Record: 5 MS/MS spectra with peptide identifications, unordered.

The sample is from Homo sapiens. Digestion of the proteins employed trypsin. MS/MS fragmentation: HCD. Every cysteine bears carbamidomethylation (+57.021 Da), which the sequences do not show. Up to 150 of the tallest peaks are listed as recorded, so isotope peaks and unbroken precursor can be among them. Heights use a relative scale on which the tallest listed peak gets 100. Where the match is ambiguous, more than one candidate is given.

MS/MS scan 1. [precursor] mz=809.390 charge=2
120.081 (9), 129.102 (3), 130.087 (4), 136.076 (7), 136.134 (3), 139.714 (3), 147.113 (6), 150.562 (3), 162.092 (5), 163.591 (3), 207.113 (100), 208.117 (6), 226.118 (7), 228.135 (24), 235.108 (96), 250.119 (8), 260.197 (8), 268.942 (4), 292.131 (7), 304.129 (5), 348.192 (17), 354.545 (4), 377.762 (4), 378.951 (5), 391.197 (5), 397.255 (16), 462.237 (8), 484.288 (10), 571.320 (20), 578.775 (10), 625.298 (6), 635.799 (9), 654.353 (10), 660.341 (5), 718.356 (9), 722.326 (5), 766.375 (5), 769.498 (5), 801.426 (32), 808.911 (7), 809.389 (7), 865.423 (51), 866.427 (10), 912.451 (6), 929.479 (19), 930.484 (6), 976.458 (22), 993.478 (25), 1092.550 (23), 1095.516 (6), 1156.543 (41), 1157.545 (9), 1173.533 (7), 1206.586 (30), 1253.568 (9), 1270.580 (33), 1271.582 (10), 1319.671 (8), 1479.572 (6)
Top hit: SFINYQFM(ox)SSHIK
Reliability: very strong, 99%
Fragment assignments:
- a2, 207.113
- b2, 235.108
- y7, 865.423
- y9, 1156.543
- y10, 1270.580
- y7-CH4SO, 801.426
- y10-CH4SO, 1206.586
- y8, 993.478
- int IN, 228.135
- y9-CH4SO, 1092.550
- y8-NH3, 976.458
- y5, 571.320
- y8-CH4SO, 929.479
- b3, 348.192
- y3, 397.255
- y9++, 578.775
- y7 13C, 866.427
- y10 13C, 1271.582
- y6-CH4SO, 654.353
- y4, 484.288
- y6, 718.356
- y9 13C, 1157.545
- y10-NH3, 1253.568
- y10++, 635.799
- immonium F, 120.081
- y2, 260.197
- y11-CH4SO, 1319.671
- b4, 462.237
- precursor++, 809.389
- int YQ, 292.131
- immonium Y, 136.076
- b5, 625.298
- a2 13C, 208.117
- y1, 147.113
- y8-CH4SO 13C, 930.484
- int INY, 391.197
- y1-NH3, 130.087
- y1-H2O, 129.102

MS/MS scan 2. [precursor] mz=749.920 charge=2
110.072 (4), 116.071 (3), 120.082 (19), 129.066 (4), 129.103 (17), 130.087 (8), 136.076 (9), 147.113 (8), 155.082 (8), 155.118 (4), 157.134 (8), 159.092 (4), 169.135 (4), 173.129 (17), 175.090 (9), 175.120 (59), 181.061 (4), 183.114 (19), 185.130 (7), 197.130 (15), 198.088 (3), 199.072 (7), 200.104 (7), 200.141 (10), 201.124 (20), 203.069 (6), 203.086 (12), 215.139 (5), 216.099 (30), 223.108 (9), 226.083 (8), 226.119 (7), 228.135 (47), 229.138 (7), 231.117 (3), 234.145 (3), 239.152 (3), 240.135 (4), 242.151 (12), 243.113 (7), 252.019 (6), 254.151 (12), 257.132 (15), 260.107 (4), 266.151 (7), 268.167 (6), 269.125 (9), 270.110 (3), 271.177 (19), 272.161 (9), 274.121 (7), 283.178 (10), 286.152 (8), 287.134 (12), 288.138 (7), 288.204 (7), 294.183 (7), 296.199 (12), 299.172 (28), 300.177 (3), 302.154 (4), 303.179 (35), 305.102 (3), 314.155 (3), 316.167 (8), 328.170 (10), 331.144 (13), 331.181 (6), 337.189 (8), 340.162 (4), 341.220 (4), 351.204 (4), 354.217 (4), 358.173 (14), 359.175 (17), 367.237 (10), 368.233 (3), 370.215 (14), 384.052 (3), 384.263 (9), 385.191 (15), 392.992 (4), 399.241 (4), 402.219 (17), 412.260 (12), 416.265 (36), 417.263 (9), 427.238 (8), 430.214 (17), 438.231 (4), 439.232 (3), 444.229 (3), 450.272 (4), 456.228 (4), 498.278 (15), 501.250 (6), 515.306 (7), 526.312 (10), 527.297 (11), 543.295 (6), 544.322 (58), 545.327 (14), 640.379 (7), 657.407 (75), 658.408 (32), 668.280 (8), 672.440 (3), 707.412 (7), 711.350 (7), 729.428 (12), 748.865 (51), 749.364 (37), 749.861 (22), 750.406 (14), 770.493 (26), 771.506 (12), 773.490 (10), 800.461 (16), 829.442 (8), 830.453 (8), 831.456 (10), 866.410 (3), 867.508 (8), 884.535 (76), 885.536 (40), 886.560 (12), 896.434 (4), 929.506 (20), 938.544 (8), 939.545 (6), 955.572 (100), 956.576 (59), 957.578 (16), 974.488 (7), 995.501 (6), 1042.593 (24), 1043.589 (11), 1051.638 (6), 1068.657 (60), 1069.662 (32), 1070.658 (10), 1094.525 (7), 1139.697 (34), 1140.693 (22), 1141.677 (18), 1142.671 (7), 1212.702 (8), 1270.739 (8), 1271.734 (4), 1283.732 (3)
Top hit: AGVMALANLLQIQR as its M+1 isotope
Reliability: strong, 90%
Fragment assignments:
- y8, 955.572
- y7, 884.535
- y5, 657.407
- y9, 1068.657
- y8 13C, 956.576
- y1, 175.120
- y4, 544.322
- b3, 228.135
- y7 13C, 885.536
- y3, 416.265
- y2, 303.179
- y10, 1139.697
- y9 13C, 1069.662
- y5 13C, 658.408
- int LAN, 299.172
- y6, 770.493
- y10 13C, 1140.693
- b4, 359.175
- b5, 430.214
- a5, 402.219
- y8 13C2, 957.578
- y4 13C, 545.327
- int MA, 203.086
- int LQ, 242.151
- int LANL, 412.260
- y4-NH3, 527.297
- y4-H2O, 526.312
- y9 13C2, 1070.658
- a3, 200.141
- int MA-CO, 175.090
- y2-NH3, 286.152
- int MAL, 316.167
- int AL-CO, 157.134
- y11, 1270.739
- y8-NH3, 938.544
- y7-NH3, 867.508
- y5-NH3, 640.379
- b3 13C, 229.138
- int AL, 185.130
- a6, 515.306
- b8-NH3, 711.350
- int GVM, 288.138
- b6, 543.295
- y8-NH3 13C, 939.545
- y9-NH3, 1051.638
- a4, 331.181
- int NLL, 341.220
- b2, 129.066
- y11 13C, 1271.734
- int VMA, 302.154
- int LAN 13C, 300.177
- int VM, 231.117

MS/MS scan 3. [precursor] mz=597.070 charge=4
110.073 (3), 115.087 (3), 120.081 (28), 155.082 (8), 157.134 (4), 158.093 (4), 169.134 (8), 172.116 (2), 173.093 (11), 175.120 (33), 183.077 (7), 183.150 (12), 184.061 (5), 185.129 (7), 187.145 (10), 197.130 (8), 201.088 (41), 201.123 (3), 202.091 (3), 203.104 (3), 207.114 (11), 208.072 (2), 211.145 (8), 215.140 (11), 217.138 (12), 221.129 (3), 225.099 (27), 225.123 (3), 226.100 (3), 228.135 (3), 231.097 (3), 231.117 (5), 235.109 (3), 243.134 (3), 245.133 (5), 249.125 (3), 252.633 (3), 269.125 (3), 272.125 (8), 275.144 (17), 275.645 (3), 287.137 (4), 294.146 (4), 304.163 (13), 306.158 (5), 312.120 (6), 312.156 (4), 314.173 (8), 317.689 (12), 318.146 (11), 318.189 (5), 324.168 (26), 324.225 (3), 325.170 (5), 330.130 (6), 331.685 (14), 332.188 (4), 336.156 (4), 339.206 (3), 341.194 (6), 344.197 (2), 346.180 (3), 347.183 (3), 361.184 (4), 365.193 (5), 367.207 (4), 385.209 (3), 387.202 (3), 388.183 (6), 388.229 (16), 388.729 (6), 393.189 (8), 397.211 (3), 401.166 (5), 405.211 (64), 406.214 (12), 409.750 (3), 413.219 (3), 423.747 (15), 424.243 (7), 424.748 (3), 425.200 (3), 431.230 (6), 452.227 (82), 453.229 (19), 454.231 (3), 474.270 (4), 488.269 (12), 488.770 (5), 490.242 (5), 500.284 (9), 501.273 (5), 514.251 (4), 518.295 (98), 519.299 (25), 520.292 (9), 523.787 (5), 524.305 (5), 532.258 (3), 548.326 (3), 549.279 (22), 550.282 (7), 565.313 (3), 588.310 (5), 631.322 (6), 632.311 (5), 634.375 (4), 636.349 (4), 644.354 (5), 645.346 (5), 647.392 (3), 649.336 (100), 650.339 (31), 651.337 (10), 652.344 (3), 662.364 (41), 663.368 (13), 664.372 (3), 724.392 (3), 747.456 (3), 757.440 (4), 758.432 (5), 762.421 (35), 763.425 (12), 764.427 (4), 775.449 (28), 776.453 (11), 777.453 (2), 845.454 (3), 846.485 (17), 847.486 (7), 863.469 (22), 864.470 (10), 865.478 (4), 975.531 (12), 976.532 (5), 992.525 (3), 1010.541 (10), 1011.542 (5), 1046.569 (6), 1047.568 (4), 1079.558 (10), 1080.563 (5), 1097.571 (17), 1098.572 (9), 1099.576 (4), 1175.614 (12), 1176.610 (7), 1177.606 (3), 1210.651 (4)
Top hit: SHVQPLLAEAEISFTLMLTER
Reliability: very strong, 99%
Fragment assignments:
- y5, 649.336
- y4, 518.295
- b4, 452.227
- y3, 405.211
- int AE, 201.088
- b6, 662.364
- y6, 762.421
- y1, 175.120
- y5 13C, 650.339
- immonium F, 120.081
- b7, 775.449
- b2, 225.099
- b3, 324.168
- y4 13C, 519.299
- y7, 863.469
- b5, 549.279
- b4 13C, 453.229
- b8, 846.485
- b5++, 275.144
- y9, 1097.571
- b7++, 388.229
- b8++, 423.747
- b6++, 331.685
- b6 13C, 663.368
- y2, 304.163
- b9++, 488.269
- y3 13C, 406.214
- int LM-CO, 217.138
- y6 13C, 763.425
- b9, 975.531
- b11, 1175.614
- int PL-CO, 183.150
- b7 13C, 776.453
- int AE-CO, 173.093
- int SF-CO, 207.114
- int SFT-H2O, 318.146
- int TL, 215.140
- y7 13C, 864.470
- int TL-CO, 187.145
- y9-H2O, 1079.558
- y8, 1010.541
- y5 13C2, 651.337
- y9 13C, 1098.572
- y4-H2O, 500.284
- int PL, 211.145
- int TL-H2O, 197.130
- int AEA, 272.125
- int LAE, 314.173
- b5 13C, 550.282
- b11 13C, 1176.610
- b8 13C, 847.486
- int AE-H2O, 183.077
- int LA, 185.129
- b7++ 13C, 388.729
- int EAE, 330.130
- int EAE-H2O, 312.120
- y5-H2O, 631.322
- y3-NH3, 388.183
- b10, 1046.569
- int AEAE, 401.166
- b9++ 13C, 488.770
- b3 13C, 325.170
- b9 13C, 976.532
- b10++, 523.787
- y4-NH3, 501.273
- y9-H2O 13C, 1080.563
- y5-NH3, 632.311
- int LM, 245.133
- b6-H2O, 644.354
- b11++, 588.310
- int HVQ, 365.193
- b3-H2O, 306.158
- y8 13C, 1011.542
- y9 13C2, 1099.576
- y2-NH3, 287.137
- int SFT, 336.156
- b7-H2O, 757.440
- y6 13C2, 764.427
- b10 13C, 1047.568
- int LA-CO, 157.134
- y10, 1210.651
- b6++ 13C, 332.188
- y7 13C2, 865.478
- y1-NH3, 158.093
- b5++ 13C, 275.645
- int IS, 201.123
- int AE 13C, 202.091
- int EI-H2O, 225.123
- int EI, 243.134
- y3-H2O, 387.202
- int VQ, 228.135
- int FT, 249.125
- int FT-CO, 221.129
- int SF, 235.109
- y5 13C3, 652.344
- int TE-CO, 203.104
- y8-H2O, 992.525
- b11 13C2, 1177.606
- int TE, 231.097
- a7, 747.456
- b2 13C, 226.100
- int QPL, 339.206
- b4 13C2, 454.231
- int TLM, 346.180
- b5-NH3, 532.258
- immonium H, 110.073
- int LAEA, 385.209
- b6 13C2, 664.372
- y7-H2O, 845.454
- b7 13C2, 777.453

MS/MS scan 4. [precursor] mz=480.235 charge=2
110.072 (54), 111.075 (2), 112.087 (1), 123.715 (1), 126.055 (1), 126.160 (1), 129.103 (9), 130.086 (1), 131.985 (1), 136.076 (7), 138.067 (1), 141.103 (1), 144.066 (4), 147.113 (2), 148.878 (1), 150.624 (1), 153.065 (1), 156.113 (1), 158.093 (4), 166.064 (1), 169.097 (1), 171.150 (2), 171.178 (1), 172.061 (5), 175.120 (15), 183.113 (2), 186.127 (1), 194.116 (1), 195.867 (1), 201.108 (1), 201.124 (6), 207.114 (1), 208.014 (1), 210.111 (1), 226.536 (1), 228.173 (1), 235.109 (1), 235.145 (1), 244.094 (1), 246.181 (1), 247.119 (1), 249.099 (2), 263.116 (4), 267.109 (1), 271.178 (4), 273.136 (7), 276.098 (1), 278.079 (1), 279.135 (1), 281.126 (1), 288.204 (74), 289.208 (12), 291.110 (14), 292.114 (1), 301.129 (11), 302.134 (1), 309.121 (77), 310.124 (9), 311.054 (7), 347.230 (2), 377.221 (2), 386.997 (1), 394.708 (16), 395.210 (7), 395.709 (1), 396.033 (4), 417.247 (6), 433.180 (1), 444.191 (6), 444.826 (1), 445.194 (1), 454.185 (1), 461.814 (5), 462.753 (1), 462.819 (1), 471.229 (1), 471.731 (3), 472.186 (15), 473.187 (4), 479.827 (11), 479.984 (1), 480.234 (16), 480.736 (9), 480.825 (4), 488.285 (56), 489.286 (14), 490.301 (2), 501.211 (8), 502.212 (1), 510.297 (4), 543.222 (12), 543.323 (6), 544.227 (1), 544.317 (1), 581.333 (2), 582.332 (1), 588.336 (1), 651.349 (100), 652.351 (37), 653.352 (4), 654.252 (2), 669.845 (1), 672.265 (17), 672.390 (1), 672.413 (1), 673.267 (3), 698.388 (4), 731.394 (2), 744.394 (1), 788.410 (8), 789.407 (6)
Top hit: (ac)-EHYAELR
Reliability: very strong, 99%
Fragment assignments:
- y5, 651.349
- b2, 309.121
- y2, 288.204
- y4, 488.285
- immonium H, 110.072
- y5 13C, 652.351
- b5, 672.265
- precursor++, 480.234
- y6++, 394.708
- b3, 472.186
- y1, 175.120
- b2-H2O, 291.110
- y4 13C, 489.286
- y2 13C, 289.208
- b4, 543.222
- int HY, 301.129
- b2 13C, 310.124
- precursor++ 13C, 480.736
- int HYAE, 501.211
- y6, 788.410
- int HY-CO, 273.136
- y6++ 13C, 395.210
- immonium Y, 136.076
- y6 13C, 789.407
- a3, 444.191
- y3, 417.247
- b1, 172.061
- b3 13C, 473.187
- a1, 144.066
- y1-NH3, 158.093
- y2-NH3, 271.178
- y5 13C2, 653.352
- b5 13C, 673.267
- immonium H 13C, 111.075
- b5-H2O, 654.252
- b2-H2O 13C, 292.114
- b4 13C, 544.227
- int HYAE 13C, 502.212
- a2, 281.126
- a3 13C, 445.194
- precursor-H2O++, 471.229
- int YA-CO, 207.114
- y6++ 13C2, 395.709
- int YA, 235.109
- immonium R-NH3, 112.087
- int HY 13C, 302.134

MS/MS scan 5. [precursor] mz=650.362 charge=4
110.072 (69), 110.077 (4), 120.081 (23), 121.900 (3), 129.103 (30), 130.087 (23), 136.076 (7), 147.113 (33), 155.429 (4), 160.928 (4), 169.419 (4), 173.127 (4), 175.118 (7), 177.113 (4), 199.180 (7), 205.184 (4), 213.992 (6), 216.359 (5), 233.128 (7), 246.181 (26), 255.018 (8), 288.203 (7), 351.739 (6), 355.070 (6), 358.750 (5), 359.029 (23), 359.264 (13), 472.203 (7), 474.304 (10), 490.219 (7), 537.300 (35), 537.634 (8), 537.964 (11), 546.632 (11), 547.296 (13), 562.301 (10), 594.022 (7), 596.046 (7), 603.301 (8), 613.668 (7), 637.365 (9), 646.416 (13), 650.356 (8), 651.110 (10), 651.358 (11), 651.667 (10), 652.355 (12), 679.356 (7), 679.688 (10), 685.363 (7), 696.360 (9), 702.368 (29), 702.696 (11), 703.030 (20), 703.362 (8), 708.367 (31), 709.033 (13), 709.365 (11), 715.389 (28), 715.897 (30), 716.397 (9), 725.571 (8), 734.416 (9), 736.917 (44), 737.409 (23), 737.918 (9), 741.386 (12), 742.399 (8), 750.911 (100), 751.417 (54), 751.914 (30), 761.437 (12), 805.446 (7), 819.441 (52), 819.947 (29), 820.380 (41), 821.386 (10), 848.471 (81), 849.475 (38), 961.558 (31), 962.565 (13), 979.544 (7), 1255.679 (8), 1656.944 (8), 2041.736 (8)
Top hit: RLYEEEIRVLQAHISDTSVIVK
Reliability: very strong, 99%
Fragment assignments:
- b12++, 750.911
- y8, 848.471
- immonium H, 110.072
- b12++ 13C, 751.417
- b13++, 819.441
- b6, 820.380
- y8 13C, 849.475
- y1, 147.113
- y9, 961.558
- y1-H2O, 129.103
- b11++ 13C, 715.897
- b12++ 13C2, 751.914
- b13++ 13C, 819.947
- b11++, 715.389
- y2, 246.181
- y1-NH3, 130.087
- y6, 646.416
- y9 13C, 962.565
- y3, 359.264
- y7, 761.437
- b13+++, 546.632
- b6 13C, 821.386
- b4, 562.301
- b11++ 13C2, 716.397
- b12-NH3++, 742.399
- immonium Y, 136.076
- b17+++, 685.363